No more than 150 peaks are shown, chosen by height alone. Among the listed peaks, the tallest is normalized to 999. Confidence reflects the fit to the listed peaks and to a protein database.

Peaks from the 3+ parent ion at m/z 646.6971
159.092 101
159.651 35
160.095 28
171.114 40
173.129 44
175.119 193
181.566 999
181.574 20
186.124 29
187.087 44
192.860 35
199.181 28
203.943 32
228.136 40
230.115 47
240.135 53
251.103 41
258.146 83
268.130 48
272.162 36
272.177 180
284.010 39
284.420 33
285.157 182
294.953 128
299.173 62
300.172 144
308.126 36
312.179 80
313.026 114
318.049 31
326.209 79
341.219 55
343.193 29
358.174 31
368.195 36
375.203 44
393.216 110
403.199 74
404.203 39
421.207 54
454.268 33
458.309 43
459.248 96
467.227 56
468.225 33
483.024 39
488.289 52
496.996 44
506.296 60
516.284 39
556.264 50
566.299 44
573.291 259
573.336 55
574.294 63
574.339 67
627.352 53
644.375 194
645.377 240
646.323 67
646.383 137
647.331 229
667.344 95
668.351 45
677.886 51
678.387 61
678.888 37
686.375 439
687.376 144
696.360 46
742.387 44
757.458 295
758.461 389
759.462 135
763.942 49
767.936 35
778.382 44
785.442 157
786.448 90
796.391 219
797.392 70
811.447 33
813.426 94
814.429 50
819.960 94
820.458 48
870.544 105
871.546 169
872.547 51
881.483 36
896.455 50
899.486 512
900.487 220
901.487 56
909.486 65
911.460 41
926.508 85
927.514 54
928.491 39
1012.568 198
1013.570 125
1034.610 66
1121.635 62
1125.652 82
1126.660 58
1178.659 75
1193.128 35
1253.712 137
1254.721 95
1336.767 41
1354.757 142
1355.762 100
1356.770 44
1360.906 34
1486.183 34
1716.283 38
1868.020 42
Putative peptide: LWNK(ac)TGALLNVLNFHR - 99%
Modified residues: acetylation on K4 | Elemental formula: C90H140N26O22 | Calculated monoisotopic mass: 1937.0636 Da | Precursor error: +3.1 ppm | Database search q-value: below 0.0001 | Protein: SIR4-interacting protein SIF2 (SIF2, P38262)
Interpreted peaks: immonium W 159.09; immonium W 13C 160.10; y1 175.12; internal LN 228.14; internal TGA 230.12; internal K(ac)T 272.16; a2 272.18; internal NK(ac) 285.16; b2 300.17; y2 312.18; internal LLN 341.22; internal LNF 375.20; y3 459.25; y4-NH3 556.26; y4 573.29; y4 13C 574.29; y11++ 627.35; y12++ 677.89; y12++ 13C 678.39; y12++ 13C2 678.89; y5 686.38; y5 13C 687.38; b6 742.39; y6 785.44; y6 13C 786.45; b7-NH3 796.39; b7-NH3 13C 797.39; y14-NH3++ 811.45; b7 813.43; b7 13C 814.43; y14++ 819.96; y14++ 13C 820.46; y7 899.49; y7 13C 900.49; y7 13C2 901.49; b8-NH3 909.49; b8 926.51; b8 13C 927.51; y8 1012.57; y8 13C 1013.57; y9 1125.65; y9 13C 1126.66; y11 1253.71; y11 13C 1254.72; y12-H2O 1336.77; y12 1354.76; y12 13C 1355.76; y12 13C2 1356.77

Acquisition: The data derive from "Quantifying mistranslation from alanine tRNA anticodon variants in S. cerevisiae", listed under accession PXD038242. The origin of the sample is Saccharomyces cerevisiae. Sample conditions: material: cells; medium: medium lacking leucine and uracil. The digest was prepared with trypsin. For these measurements the instrument was Orbitrap Eclipse and fragmentation was done by HCD.